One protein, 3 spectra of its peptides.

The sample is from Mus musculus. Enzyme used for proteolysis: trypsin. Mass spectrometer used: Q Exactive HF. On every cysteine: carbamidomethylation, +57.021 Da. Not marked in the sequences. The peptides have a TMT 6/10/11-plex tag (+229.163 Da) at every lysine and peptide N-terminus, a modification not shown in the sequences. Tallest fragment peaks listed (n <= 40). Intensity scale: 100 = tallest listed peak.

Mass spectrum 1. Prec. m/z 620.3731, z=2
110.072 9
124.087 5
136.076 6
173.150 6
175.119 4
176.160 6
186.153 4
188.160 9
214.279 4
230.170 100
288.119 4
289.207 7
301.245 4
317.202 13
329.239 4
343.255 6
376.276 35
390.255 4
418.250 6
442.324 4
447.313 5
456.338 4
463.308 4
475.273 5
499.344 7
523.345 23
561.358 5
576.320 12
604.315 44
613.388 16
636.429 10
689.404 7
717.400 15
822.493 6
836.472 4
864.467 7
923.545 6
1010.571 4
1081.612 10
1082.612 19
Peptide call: STGEIFK (confidence 0.99)
Marked peaks: 376.276 [y1], 523.345 [y2], 636.429 [y3], 822.493 [y5], 923.545 [y6], 317.202 [b1], 418.250 [b2], 475.273 [b3], 604.315 [b4], 717.400 [b5], 864.467 [b6], 289.207 [a1], 390.255 [a2], 576.320 [a4], 689.404 [a5], 836.472 [a6], 288.119 [int TGE], 230.170 [whole tag]

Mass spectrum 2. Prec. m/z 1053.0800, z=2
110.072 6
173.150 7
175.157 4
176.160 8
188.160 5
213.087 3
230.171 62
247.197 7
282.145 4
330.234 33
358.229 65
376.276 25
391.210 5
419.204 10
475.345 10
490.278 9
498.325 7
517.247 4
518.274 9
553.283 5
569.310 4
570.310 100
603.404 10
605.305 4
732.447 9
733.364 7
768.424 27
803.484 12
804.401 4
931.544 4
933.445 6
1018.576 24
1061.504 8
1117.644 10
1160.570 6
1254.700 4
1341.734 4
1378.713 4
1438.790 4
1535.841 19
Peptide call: QPDPPSHVSQAEQVK (confidence 0.99)
Marked peaks: 376.276 [y1], 475.345 [y2], 603.404 [y3], 732.447 [y4], 803.484 [y5], 931.544 [y6], 1018.576 [y7], 1117.644 [y8], 1254.700 [y9], 1341.734 [y10], 1438.790 [y11], 1535.841 [y12], 768.424 [y12^2+], 358.229 [b1], 570.310 [b3], 553.283 [b3-NH3], 330.234 [a1], 213.087 [int PD], 282.145 [int PPS], 419.204 [int PPSH], 518.274 [int PPSHV], 605.305 [int PPSHVS], 110.072 [H immonium], 230.171 [whole tag]

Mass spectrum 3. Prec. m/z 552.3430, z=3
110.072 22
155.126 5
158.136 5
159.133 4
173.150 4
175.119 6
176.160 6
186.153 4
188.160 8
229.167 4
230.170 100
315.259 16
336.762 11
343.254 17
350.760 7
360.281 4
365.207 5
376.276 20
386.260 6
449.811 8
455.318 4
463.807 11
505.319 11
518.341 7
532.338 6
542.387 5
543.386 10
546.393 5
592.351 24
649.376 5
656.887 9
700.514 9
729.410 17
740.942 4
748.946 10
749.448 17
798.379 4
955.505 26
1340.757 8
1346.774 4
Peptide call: IKPEHSEK (confidence 0.99)
Marked peaks: 376.276 [y1], 505.319 [y2], 592.351 [y3], 729.410 [y4], 365.207 [y4^2+], 955.505 [y6], 656.887 [y7^2+], 343.254 [b1], 700.514 [b2], 350.760 [b2^2+], 463.807 [b4^2+], 532.338 [b5^2+], 315.259 [a1], 455.318 [int KP], 110.072 [H immonium], 230.170 [whole tag]

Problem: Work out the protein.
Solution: Calpastatin (Cast, P51125).

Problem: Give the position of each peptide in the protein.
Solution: STGEIFK (335-341), QPDPPSHVSQAEQVK (382-396), IKPEHSEK (677-684).

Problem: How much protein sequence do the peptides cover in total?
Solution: In residues: 30 of 788, or 4%.